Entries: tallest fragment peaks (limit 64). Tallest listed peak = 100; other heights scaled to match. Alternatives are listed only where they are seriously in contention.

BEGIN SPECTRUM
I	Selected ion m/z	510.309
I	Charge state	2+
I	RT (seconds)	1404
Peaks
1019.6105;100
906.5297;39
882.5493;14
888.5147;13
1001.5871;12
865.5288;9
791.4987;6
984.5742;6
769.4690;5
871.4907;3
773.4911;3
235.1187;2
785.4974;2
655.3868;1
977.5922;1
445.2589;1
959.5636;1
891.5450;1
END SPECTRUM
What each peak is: 785.4974 y6, 882.5493 y7, 235.1187 b2, 773.4911 b6, 888.5147 b7, 655.3868 y5-17, 865.5288 y7-17, 871.4907 b7-17, 1019.6105 prec
First choice: HPILRRDL
Conf.: 0.99
PTMs: none
Elemental formula: C45H78N16O11
Explained intensity: 67%
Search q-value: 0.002
Protein: Sorting nexin-6 (SNX6, Q9UNH7)
Location: 154-161
Protein's organism: Homo sapiens

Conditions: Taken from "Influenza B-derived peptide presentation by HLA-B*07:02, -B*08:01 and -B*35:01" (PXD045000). Derived from Homo sapiens. No protease was used to prepare these peptides. Measurements were performed with Q Exactive as the instrument.